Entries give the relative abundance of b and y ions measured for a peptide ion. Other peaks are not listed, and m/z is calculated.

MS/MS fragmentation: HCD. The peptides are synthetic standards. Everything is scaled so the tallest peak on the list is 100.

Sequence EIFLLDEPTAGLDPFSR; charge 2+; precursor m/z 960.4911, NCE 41
175.119 9 y1
243.134 28 b2
262.151 3 y2
390.202 11 b3
409.219 2 y3
503.286 1 b4
506.272 100 y4
791.405 2 y7
862.442 1 y8
963.489 1 y9
1060.542 9 y10
1189.585 3 y11
1304.612 1 y12

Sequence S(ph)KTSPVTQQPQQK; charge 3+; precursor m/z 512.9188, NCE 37
147.113 15 y1
250.645 8 y4^2
275.171 16 y2
291.120 6 b5^2
403.230 4 y3
484.180 44 b4
500.283 100 y4
581.233 5 b5
628.341 7 y5
680.302 4 b6
756.400 8 y6
857.448 21 y7

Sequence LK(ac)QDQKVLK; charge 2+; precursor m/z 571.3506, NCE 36
147.113 89 y1
260.197 57 y2
284.197 100 b2
359.265 26 y3
412.255 18 b3
441.756 5 b7^2
487.360 15 y4
514.809 61 y8^2
527.282 15 b4
615.419 33 y5
655.341 15 b5
730.446 56 y6
783.436 13 b6
858.504 97 y7
882.504 43 b7
995.588 14 b8
1028.610 24 y8

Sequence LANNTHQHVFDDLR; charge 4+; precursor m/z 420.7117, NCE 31
175.119 12 y1
185.128 4 b2
288.203 100 y2
403.230 13 y3
451.230 2 y7^2
458.723 2 b8^2
499.239 2 y12^3
518.257 16 y4
522.918 2 y13^3
583.789 7 y9^2
634.313 5 y10^2
665.325 50 y5
691.334 6 y11^2
696.818 2 b12^2
748.355 3 y12^2
764.394 16 y6
901.453 13 y7
1029.511 6 y8

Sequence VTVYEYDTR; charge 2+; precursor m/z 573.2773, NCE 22
175.119 1 y1
201.123 70 b2
276.167 24 y2
300.192 11 b3
391.194 6 y3
423.685 5 y6^2
463.255 7 b4
473.219 36 y7^2
523.743 13 y8^2
554.257 28 y4
592.298 5 b5
683.299 43 y5
846.363 100 y6
870.388 4 b7
945.431 69 y7
1046.479 14 y8